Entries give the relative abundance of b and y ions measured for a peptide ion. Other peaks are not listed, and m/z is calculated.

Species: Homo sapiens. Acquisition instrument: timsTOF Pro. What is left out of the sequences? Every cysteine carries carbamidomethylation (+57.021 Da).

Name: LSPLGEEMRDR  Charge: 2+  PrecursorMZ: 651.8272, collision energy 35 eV
* (290.146,999) [y2]
* (726.367,390) [b7]
* (892.394,640) [y7]
* (1005.478,710) [y8]
* (1102.531,741) [y9]

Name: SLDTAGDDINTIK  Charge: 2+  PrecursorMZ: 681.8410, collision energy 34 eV
* (417.198,193) [b4]
* (488.235,546) [b5]
* (818.425,705) [y7]
* (875.447,999) [y8]
* (946.484,487) [y9]
* (1047.532,579) [y10]
* (1162.559,479) [y11]

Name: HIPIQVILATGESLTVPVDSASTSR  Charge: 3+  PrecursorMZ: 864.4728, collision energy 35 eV
* (251.150,491) [b2]
* (295.176,793) [b5^2+]
* (401.253,291) [b7^2+]
* (457.795,439) [b8^2+]
* (460.228,872) [y9^2+]
* (493.313,534) [b9^2+]
* (543.837,100) [b10^2+]
* (608.300,497) [y6]
* (636.869,851) [b12^2+]
* (680.385,613) [b13^2+]
* (688.414,449) [b6]
* (723.327,470) [y7]
* (736.927,608) [b14^2+]
* (787.451,592) [b15^2+]
* (801.498,449) [b7]
* (822.395,264) [y8]
* (836.985,608) [b16^2+]
* (914.582,444) [b8]
* (919.448,999) [y9]
* (952.502,238) [y19^2+]
* (985.619,502) [b9]
* (1018.516,576) [y10]
* (1036.075,597) [b20^2+]
* (1086.667,999) [b10]
* (1115.110,375) [b22^2+]
* (1119.564,328) [y11]
* (1122.608,386) [y22^2+]
* (1143.688,513) [b11]
* (1272.731,275) [b12]
* (1319.680,307) [y13]
* (1573.895,270) [b15]

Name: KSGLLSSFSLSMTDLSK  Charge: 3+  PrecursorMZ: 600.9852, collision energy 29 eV
* (216.134,545) [b2]
* (337.198,357) [b7^2+]
* (391.192,999) [y7^2+]
* (563.304,402) [y5]
* (673.388,253) [b7]
* (694.344,318) [y6]
* (781.376,532) [y7]
* (784.405,655) [b15^2+]
* (820.456,519) [b8]
* (894.460,545) [y8]
* (907.488,136) [b9]
* (981.492,65) [y9]
* (1107.604,402) [b11]

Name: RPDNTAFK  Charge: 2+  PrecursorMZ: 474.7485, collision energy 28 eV
* (294.181,999) [y2]
* (369.188,337) [b3]
* (483.231,575) [b4]
* (580.309,362) [y5]
* (584.279,319) [b5]
* (655.316,912) [b6]
* (792.389,269) [y7]
* (802.384,512) [b7]

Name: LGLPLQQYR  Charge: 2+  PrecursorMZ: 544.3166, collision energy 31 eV
* (338.182,215) [y2]
* (466.241,400) [y3]
* (594.299,484) [y4]
* (707.383,999) [y5]
* (804.436,548) [y6]
* (917.520,165) [y7]
* (974.542,281) [y8]

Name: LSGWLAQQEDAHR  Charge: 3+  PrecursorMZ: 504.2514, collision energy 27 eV
* (383.215,379) [y3]
* (498.242,373) [y4]
* (534.265,541) [y9^2+]
* (627.284,400) [y5]
* (699.331,405) [y12^2+]
* (755.343,552) [y6]
* (756.404,473) [b7]
* (883.402,337) [y7]
* (954.439,999) [y8]
* (1067.523,279) [y9]

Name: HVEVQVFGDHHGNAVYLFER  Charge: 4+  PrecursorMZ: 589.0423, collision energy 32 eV
* (237.135,441) [b2]
* (366.177,333) [b3]
* (451.230,408) [y3]
* (465.246,512) [b4]
* (564.314,791) [y4]
* (593.304,579) [b5]
* (603.307,566) [y10^2+]
* (671.818,312) [b12^2+]
* (671.836,508) [y11^2+]
* (692.373,861) [b6]
* (727.377,999) [y5]
* (728.839,320) [b13^2+]
* (729.350,458) [y12^2+]
* (757.860,366) [y13^2+]
* (764.358,408) [b14^2+]
* (813.892,450) [b15^2+]
* (826.446,37) [y6]
* (831.395,595) [y14^2+]
* (839.441,175) [b7]
* (896.462,287) [b8]
* (897.483,495) [y7]
* (1068.547,96) [y9]
* (1148.548,333) [b10]

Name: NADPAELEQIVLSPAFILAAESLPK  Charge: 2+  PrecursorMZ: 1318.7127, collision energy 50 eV
* (357.250,406) [y3]
* (444.282,903) [y4]
* (469.204,344) [b5]
* (573.324,384) [y5]
* (598.247,926) [b6]
* (644.361,739) [y6]
* (711.331,497) [b7]
* (715.398,570) [y7]
* (828.483,689) [y8]
* (840.373,942) [b8]
* (941.567,367) [y9]
* (968.432,581) [b9]
* (1081.516,745) [b10]
* (1088.635,316) [y10]
* (1180.584,265) [b11]
* (1256.725,469) [y12]
* (1293.668,418) [b12]
* (1343.757,587) [y13]
* (1380.701,514) [b13]
* (1456.841,999) [y14]
* (1555.909,412) [y15]

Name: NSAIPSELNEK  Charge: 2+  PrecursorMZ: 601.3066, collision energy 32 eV
* (202.082,999) [b2]
* (273.119,608) [b3]
* (390.198,293) [y3]
* (503.282,250) [y4]
* (570.288,271) [b6]
* (719.357,348) [y6]
* (816.410,684) [y7]
* (926.458,337) [b9]
* (929.494,483) [y8]
* (1000.531,592) [y9]

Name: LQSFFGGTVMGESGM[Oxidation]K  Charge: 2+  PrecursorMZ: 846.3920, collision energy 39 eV
* (242.150,364) [b2]
* (294.148,966) [y2]
* (329.182,999) [b3]
* (351.170,457) [y3]
* (438.202,443) [y4]
* (476.250,245) [b4]
* (567.244,291) [y5]
* (623.319,622) [b5]
* (624.266,794) [y6]
* (755.306,602) [y7]
* (838.409,562) [b8]
* (854.375,490) [y8]
* (955.422,648) [y9]
* (1012.444,185) [y10]
* (1069.465,179) [y11]
* (1125.540,311) [b11]
* (1216.534,748) [y12]
* (1254.582,86) [b12]
* (1450.634,483) [y14]

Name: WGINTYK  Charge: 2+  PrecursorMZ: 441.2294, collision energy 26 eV
* (310.176,735) [y2]
* (411.224,999) [y3]
* (525.267,631) [y4]
* (638.351,559) [y5]
* (695.372,440) [y6]

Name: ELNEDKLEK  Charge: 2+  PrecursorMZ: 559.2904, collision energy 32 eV
* (276.155,794) [y2]
* (357.177,51) [b3]
* (389.239,754) [y3]
* (517.334,480) [y4]
* (632.361,542) [y5]
* (729.341,714) [b6]
* (761.404,679) [y6]
* (842.425,428) [b7]
* (875.447,999) [y7]
* (971.468,468) [b8]
* (988.531,371) [y8]